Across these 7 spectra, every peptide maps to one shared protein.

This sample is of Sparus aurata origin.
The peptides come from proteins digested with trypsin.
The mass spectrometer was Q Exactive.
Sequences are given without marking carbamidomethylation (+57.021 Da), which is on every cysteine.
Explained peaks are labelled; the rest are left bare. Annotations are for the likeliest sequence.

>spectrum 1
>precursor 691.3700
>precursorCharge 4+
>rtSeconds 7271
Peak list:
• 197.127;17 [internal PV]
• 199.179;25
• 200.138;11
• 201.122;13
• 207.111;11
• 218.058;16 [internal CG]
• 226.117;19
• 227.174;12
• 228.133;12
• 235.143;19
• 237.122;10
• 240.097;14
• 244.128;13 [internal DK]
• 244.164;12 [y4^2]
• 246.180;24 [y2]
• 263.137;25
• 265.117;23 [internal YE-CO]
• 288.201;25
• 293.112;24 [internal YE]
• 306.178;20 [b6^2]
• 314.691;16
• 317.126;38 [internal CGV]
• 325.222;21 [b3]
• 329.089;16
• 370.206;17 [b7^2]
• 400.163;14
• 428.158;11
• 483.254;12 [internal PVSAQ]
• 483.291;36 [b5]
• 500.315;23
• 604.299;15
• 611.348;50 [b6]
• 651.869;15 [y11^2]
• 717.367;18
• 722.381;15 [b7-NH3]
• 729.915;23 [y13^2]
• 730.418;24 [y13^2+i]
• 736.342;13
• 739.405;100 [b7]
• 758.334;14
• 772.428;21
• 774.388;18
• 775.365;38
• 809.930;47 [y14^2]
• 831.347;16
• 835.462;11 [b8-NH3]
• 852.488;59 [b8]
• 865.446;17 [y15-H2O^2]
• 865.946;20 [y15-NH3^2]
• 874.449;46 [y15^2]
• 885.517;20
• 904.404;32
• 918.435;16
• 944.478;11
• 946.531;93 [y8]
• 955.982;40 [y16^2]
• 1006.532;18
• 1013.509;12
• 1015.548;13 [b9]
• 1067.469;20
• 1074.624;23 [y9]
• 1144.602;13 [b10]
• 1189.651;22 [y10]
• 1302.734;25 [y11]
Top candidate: KPVSAQQLYECGVLDKPTFNQLVK (very strong, 99%)

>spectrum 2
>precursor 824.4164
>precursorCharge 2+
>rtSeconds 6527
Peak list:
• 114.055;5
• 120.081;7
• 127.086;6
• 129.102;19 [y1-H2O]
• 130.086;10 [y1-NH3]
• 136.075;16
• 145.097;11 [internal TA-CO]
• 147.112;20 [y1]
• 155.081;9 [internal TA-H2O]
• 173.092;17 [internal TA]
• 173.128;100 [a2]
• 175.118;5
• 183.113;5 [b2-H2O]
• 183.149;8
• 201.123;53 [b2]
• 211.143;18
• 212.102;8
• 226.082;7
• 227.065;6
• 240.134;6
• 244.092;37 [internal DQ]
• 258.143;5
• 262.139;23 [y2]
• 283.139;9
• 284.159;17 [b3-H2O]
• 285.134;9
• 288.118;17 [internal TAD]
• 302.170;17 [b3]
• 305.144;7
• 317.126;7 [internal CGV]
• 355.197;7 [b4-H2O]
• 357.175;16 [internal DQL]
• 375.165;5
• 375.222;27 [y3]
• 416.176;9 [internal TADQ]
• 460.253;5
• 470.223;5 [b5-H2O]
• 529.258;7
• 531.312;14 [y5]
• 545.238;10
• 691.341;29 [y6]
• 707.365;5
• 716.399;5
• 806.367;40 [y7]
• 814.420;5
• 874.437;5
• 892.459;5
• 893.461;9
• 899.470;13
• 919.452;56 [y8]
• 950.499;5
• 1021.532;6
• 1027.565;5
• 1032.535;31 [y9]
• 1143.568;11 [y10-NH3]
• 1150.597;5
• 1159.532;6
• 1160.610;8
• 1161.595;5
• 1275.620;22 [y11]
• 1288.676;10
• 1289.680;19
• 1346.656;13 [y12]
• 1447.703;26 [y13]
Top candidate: TVTADQLLDCGVLDK (very strong, 99%)

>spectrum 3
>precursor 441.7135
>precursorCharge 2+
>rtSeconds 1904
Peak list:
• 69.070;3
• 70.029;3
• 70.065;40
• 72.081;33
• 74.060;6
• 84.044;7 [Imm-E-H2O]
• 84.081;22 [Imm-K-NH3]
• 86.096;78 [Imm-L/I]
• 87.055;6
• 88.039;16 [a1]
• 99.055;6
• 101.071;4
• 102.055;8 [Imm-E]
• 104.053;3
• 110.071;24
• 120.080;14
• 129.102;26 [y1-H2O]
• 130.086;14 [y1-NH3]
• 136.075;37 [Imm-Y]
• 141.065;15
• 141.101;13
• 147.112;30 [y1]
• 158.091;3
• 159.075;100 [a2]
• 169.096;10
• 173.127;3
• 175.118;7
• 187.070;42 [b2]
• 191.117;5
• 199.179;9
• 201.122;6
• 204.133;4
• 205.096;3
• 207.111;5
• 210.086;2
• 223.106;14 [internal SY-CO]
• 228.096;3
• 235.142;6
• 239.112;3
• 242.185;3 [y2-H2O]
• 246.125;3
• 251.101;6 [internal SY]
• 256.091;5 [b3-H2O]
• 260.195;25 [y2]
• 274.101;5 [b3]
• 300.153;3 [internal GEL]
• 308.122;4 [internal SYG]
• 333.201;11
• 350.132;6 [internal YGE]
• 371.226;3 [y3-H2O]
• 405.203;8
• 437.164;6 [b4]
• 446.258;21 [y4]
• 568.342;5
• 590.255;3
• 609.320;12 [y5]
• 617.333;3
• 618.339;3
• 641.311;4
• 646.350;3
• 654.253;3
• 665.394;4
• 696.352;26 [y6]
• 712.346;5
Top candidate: DASYGELK (very strong, 99%)

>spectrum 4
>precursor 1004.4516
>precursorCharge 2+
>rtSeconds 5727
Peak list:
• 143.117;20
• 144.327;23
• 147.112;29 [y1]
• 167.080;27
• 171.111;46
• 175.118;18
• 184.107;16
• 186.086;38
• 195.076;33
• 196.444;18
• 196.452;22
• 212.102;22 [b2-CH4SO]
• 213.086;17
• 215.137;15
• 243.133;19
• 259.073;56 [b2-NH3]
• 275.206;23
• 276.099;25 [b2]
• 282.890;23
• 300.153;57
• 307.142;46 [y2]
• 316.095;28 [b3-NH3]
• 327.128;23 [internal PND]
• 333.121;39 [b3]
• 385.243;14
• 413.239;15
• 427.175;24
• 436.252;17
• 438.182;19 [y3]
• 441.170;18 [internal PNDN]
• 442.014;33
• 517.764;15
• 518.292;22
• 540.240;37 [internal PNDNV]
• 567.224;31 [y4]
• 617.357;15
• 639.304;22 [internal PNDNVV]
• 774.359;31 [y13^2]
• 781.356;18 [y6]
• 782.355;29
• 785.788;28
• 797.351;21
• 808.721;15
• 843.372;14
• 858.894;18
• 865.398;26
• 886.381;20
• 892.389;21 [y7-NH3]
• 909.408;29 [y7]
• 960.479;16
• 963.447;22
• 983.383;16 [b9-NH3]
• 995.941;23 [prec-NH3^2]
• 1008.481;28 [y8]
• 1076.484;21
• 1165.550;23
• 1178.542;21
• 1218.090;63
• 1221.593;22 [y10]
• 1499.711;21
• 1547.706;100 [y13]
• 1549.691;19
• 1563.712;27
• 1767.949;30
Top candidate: QM[Oxidation]GQPNDNVVQTLEMCK (very strong, 99%)

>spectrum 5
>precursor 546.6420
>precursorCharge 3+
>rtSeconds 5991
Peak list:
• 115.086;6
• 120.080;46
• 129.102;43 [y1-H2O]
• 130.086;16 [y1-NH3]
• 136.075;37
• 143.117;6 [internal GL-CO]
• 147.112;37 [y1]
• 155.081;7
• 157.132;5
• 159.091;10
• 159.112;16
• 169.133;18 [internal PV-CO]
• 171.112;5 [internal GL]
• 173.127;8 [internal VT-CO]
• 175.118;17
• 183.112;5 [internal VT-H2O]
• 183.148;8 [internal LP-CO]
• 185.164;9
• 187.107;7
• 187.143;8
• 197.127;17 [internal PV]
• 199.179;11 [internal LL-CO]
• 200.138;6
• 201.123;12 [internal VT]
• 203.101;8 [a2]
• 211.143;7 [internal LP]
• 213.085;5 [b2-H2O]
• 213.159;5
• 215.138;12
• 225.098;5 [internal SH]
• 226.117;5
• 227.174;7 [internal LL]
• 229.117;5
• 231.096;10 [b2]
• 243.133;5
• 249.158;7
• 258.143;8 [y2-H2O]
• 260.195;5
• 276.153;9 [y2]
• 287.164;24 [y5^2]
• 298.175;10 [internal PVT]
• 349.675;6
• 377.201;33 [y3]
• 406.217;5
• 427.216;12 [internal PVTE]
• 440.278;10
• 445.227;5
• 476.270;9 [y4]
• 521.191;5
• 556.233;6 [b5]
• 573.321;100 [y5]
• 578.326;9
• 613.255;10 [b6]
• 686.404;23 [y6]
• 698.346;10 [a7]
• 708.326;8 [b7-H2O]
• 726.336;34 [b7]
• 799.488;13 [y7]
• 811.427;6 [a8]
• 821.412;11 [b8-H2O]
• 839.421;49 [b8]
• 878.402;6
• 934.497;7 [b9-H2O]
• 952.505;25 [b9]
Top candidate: TESHTGLLLLPVTEK (very strong, 99%)

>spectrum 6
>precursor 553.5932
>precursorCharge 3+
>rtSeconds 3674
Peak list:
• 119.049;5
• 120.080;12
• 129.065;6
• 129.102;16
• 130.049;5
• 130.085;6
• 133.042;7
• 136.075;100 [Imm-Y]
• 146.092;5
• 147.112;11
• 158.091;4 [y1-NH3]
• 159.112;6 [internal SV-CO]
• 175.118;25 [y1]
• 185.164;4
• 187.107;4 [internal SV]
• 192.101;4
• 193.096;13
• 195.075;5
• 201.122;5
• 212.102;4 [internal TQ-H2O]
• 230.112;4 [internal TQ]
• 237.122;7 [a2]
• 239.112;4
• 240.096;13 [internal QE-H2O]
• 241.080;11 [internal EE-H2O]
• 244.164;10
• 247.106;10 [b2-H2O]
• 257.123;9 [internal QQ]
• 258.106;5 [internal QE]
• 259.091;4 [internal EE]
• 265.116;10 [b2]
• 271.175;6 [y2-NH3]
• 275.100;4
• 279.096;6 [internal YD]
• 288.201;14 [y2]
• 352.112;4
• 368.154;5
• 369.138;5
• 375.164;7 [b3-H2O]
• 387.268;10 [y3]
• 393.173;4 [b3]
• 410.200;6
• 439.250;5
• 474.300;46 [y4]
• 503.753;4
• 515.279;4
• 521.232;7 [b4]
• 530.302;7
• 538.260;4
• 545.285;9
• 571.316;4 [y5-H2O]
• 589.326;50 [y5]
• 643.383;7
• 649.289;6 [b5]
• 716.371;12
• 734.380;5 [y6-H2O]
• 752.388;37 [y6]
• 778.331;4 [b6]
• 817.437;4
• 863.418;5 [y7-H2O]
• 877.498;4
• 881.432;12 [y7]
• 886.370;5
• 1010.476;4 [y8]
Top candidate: YTQQQEEYDSVLR (very strong, 99%)

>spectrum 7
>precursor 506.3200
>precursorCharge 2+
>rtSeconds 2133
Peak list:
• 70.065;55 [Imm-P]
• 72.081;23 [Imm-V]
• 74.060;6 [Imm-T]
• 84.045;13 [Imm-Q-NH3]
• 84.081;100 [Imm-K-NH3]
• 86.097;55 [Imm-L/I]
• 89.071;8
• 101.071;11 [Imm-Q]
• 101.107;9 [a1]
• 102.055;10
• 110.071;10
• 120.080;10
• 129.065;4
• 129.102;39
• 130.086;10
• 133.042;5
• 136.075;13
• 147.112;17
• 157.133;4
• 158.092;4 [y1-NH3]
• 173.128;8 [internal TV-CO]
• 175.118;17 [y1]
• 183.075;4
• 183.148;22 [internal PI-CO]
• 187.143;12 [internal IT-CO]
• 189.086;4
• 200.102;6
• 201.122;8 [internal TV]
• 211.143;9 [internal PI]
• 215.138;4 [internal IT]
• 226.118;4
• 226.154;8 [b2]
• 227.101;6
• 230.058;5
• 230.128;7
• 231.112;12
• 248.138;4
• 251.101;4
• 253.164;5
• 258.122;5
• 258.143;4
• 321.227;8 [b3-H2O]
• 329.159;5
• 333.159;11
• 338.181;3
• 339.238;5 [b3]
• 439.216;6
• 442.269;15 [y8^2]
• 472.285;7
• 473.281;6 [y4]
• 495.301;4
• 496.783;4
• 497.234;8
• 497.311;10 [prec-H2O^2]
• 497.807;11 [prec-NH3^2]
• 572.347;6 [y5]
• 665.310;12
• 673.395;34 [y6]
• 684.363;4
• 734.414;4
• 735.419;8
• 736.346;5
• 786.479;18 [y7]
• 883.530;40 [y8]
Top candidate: KPITVQGLR (very strong, 99%)

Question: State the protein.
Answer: Desmoplakin b (LOC115591463, A0A671W225).